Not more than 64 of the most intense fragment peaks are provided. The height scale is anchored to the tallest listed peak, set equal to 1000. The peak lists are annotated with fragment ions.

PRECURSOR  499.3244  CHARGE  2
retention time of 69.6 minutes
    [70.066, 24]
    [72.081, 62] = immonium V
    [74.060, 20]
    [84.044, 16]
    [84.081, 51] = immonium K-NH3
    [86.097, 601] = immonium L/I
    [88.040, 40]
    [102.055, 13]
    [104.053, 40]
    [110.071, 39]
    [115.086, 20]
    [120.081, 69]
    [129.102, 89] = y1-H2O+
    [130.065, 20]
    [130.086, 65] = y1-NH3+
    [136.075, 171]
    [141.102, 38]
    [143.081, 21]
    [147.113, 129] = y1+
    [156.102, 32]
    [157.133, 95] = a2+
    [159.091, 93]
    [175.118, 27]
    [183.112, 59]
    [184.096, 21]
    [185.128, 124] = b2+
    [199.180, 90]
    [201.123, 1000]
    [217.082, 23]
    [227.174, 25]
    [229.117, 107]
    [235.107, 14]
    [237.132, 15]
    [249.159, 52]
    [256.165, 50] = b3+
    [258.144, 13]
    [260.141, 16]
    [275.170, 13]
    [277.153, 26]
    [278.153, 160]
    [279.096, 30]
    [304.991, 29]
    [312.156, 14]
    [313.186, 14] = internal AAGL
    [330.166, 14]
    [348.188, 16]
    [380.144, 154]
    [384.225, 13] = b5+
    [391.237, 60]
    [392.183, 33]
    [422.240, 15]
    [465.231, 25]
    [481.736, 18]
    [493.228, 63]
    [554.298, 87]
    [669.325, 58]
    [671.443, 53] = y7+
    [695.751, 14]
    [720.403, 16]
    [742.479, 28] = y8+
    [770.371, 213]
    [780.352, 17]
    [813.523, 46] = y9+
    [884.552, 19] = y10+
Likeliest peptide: LAAAGLAAIVK
Conf.: fairly high
Elemental formula: C46H84N12O12
Explained intensity: 31%
Cleavages seen: 6 of 10
Measured neutral mass: 996.634 Da
Cleavage: one end was not made by the enzyme

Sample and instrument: Peptides were produced with trypsin as the protease. Precursors were fragmented using HCD; instrument: Q Exactive HF-X.